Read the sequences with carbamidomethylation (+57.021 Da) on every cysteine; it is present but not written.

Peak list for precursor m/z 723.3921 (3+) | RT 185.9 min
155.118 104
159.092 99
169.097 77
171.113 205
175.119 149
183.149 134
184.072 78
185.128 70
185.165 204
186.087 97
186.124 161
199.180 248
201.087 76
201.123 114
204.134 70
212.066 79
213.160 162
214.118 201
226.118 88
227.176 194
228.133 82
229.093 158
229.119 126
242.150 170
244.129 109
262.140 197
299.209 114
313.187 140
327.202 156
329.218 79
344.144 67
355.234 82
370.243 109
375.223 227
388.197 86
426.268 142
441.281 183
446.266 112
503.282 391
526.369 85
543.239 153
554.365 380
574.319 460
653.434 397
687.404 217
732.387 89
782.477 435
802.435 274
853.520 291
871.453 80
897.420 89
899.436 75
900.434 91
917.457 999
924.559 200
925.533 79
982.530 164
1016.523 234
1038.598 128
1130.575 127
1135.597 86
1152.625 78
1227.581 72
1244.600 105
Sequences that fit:
  KVAAALVEAANNVDDLAGALS[Formyl]K 0.90
Mods: formylation on S21
Calculated mass: 2167.1485 Da
Precursor error: +2.8 ppm
Intensity explained: 79%
Cleavages seen: 18 of 21
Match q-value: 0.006
Observed mass: 2167.154 Da
Residues the ladder does not order: K1-A3, S21-K22
Annotated peaks:
262.140: y2
375.223: y3
446.266: y4
503.282: y5
574.319: y6
687.404: y7
802.435: y8
917.457: y9
1016.523: y10
1130.575: y11
1244.600: y12
299.209: b3
370.243: b4
441.281: b5
554.365: b6
653.434: b7
782.477: b8
853.520: b9
924.559: b10
1038.598: b11
1152.625: b12
244.129: y2-H2O
899.436: y9-H2O
900.434: y9-NH3
1227.581: y12-NH3
1135.597: b12-NH3
732.387: b15-H2O^2
526.369: a6
171.113: internal VA
185.128: internal AL
185.165: internal LV-CO
186.087: internal AN
186.124: internal NV-CO
201.087: internal EA
201.123: internal VE-CO
213.160: internal LV
214.118: internal NV
229.093: internal NN
229.119: internal VE
242.150: internal VAA
313.187: internal VAAA
327.202: internal AAAL
344.144: internal DDL
355.234: internal AALV

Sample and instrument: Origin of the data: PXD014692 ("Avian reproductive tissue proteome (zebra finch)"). The sample originates from Taeniopygia guttata. The sample: run type: fraction series; extract: RIPA buffer protein extract, SDS-PAGE in-gel tryptic digest. Digestion of the proteins employed trypsin. Instrument: Q Exactive (fragmentation by HCD).